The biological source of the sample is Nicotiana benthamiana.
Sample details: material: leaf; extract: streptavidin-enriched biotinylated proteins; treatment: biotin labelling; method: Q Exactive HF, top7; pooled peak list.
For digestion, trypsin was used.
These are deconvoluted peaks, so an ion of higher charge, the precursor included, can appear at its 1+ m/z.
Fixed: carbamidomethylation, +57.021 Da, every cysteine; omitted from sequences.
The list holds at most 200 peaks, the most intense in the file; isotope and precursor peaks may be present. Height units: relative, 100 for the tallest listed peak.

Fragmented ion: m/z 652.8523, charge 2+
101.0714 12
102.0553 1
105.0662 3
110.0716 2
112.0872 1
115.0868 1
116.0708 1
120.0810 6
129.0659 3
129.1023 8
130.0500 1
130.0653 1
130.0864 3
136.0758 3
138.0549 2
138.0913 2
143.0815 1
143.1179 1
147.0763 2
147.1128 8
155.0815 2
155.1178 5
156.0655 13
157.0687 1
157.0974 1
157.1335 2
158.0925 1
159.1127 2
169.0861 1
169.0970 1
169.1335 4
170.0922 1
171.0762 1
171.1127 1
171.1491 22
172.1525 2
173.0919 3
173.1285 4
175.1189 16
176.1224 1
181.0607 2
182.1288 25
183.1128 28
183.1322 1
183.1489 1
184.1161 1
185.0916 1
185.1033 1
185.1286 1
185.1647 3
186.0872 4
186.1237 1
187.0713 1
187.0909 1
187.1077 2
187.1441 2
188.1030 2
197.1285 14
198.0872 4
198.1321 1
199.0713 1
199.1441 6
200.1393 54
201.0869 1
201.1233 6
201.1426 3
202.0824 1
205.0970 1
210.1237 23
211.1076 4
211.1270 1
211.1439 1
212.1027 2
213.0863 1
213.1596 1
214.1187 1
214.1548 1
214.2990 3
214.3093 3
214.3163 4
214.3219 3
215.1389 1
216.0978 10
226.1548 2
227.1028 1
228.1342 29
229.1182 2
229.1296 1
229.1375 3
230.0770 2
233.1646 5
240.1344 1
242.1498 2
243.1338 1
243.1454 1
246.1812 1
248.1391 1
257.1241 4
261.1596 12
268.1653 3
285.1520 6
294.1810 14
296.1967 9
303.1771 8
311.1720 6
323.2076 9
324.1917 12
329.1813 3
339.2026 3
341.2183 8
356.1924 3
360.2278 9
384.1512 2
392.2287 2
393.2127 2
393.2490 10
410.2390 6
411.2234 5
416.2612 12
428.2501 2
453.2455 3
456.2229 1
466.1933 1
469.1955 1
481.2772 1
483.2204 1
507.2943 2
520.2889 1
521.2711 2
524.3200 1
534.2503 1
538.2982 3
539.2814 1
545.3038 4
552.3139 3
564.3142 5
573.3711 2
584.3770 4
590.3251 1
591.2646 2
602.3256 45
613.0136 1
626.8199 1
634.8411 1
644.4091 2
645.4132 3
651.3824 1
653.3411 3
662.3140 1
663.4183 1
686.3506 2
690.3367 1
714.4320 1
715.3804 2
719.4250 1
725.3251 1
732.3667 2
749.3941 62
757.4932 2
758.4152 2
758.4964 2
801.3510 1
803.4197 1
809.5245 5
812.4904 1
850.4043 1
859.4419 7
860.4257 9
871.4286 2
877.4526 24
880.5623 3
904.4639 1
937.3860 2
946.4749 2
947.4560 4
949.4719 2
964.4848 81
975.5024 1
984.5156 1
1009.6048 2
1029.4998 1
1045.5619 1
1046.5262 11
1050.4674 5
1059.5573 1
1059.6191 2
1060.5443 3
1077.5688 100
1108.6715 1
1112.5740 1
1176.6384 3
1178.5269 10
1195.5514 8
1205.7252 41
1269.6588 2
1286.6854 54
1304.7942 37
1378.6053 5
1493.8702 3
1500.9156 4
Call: QVLSQFGEIQR 99%
Modifications: none
Calculated monoisotopic mass: 1303.6884 Da
Precursor mass error: +1.2 ppm
Share of listed intensity explained: 55%
Cleavages seen: 10 of 10
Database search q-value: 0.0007
Neutral mass: 1303.690 Da
Residues whose order the peaks leave open: none
Explained peaks: 101.0714 -> a1, 102.0553 -> imm. E, 112.0872 -> imm. R-NH3, 120.0810 -> imm. F, 158.0925 -> y1-NH3, 173.1285 -> internal LS-CO, 175.1189 -> y1, 176.1224 -> y1 isotope, 183.1128 -> internal LS-H2O, 184.1161 -> internal LS-H2O isotope, 185.1647 -> internal VL-CO, 187.0713 -> internal GE, 188.1030 -> internal SQ-CO, 198.0872 -> internal SQ-H2O, 200.1393 -> a2, 201.1233 -> internal LS, 201.1426 -> a2 isotope, 205.0970 -> internal FG, 210.1237 -> b2-H2O, 211.1076 -> b2-NH3, 211.1270 -> b2-H2O isotope, 213.1596 -> internal VL, 214.1548 -> internal IQ-CO, 215.1389 -> internal EI-CO, 216.0978 -> internal SQ, 228.1342 -> b2, 229.1375 -> b2 isotope, 242.1498 -> internal IQ, 243.1338 -> internal EI, 303.1771 -> y2, 311.1720 -> internal LSQ-H2O, 323.2076 -> b3-H2O, 324.1917 -> b3-NH3, 329.1813 -> internal LSQ, 341.2183 -> b3, 410.2390 -> b4-H2O, 411.2234 -> b4-NH3, 416.2612 -> y3, 428.2501 -> b4, 538.2982 -> b5-H2O, 545.3038 -> y4, 602.3256 -> y5, 686.3506 -> b6-NH3, 732.3667 -> y6-NH3, 749.3941 -> y6, 859.4419 -> y7-H2O, 860.4257 -> y7-NH3, 871.4286 -> b8-H2O, 877.4526 -> y7, 946.4749 -> y8-H2O, 947.4560 -> y8-NH3, 964.4848 -> y8, 984.5156 -> b9-H2O, 1059.5573 -> y9-H2O, 1060.5443 -> y9-NH3, 1077.5688 -> y9, 1112.5740 -> b10-H2O, 1176.6384 -> y10